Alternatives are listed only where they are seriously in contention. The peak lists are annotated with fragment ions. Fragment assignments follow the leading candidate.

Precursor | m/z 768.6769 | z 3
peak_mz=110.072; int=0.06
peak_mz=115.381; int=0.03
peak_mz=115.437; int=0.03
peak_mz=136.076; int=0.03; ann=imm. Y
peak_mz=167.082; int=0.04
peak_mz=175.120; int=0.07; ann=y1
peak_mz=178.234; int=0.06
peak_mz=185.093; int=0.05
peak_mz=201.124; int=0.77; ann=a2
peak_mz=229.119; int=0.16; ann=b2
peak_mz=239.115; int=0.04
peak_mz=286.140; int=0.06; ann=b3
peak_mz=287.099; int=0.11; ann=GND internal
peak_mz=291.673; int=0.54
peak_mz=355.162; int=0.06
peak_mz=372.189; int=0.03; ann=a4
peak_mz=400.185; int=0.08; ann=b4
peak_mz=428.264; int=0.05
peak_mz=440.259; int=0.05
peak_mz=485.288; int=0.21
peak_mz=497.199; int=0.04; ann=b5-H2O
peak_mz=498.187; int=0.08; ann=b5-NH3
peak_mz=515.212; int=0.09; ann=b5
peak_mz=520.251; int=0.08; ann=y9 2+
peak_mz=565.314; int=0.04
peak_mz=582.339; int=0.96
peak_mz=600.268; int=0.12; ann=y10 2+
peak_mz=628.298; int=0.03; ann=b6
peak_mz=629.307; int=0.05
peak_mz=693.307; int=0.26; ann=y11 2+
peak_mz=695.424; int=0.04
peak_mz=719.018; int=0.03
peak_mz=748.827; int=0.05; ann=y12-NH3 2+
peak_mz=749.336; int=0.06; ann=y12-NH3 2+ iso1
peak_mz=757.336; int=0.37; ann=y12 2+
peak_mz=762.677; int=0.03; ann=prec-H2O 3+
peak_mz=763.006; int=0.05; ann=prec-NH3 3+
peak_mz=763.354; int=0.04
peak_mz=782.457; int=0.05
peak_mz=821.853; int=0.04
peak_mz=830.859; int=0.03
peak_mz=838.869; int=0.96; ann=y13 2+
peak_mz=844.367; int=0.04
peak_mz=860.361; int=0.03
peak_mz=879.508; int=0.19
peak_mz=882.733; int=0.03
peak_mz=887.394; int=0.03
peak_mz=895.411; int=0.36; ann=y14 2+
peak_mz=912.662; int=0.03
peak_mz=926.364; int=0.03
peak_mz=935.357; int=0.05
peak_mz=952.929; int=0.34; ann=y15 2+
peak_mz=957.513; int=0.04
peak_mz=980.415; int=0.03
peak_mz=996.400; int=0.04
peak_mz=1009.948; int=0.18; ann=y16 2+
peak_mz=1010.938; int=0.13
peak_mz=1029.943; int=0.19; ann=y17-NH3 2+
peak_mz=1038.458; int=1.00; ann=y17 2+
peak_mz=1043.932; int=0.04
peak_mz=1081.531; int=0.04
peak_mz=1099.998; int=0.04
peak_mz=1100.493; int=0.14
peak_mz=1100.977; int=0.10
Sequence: DLGNDIYQWC[Carbamidomethyl]GSSSNRFER (99%)
Error: +2.7 ppm; From protein: Gelsolin (GSN, Q3SX14); Taxon: Bos taurus; Peptide ends: one end was not made by the enzyme; Order not fixed by the main ion series: D1-L2, G11-E18

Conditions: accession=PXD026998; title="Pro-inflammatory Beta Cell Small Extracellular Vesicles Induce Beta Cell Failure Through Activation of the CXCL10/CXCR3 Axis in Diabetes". The sample material stems from Mus musculus. Proteins were proteolysed with trypsin. Instrument = Orbitrap Fusion Lumos; fragmentation = HCD.